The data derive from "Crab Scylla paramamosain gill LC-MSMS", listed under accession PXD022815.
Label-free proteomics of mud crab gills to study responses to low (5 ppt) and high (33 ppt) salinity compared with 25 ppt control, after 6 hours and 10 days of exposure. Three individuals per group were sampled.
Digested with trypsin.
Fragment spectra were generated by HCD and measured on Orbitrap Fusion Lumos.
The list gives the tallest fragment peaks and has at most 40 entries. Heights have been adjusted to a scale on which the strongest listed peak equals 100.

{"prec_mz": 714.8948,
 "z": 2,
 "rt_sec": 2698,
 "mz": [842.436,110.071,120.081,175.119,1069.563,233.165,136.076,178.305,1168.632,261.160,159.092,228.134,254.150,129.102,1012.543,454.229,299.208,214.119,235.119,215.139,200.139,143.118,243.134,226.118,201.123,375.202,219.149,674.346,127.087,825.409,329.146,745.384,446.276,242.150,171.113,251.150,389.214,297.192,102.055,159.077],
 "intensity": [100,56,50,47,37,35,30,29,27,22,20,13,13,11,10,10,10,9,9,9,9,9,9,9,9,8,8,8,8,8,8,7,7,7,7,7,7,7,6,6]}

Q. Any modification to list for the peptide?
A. The answer is no.

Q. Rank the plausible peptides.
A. IFVGGIPAGVEVDR, probability 99%

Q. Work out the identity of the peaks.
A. 175.12 (y1 +R), 389.21 (y3 +VD), 674.35 (y6 +GVE), 745.38 (y7 +A), 842.44 (y8 +P), 1012.54 (y10 +GI), 1069.56 (y11 +G), 1168.63 (y12 +V), 261.16 (b2 +IF), 825.41 (y8-NH3), 233.17 (a2), 143.12 (internal GI-CO), 171.11 (internal GI), 214.12 (internal VGG), 226.12 (internal PAG), 228.13 (internal GGI), 454.23 (internal PAGVE), 102.06 (Imm-E), 120.08 (Imm-F)

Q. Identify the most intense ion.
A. It is y8 at m/z 842.436: the last 8 residues (PAGVEVDR), charge 1+.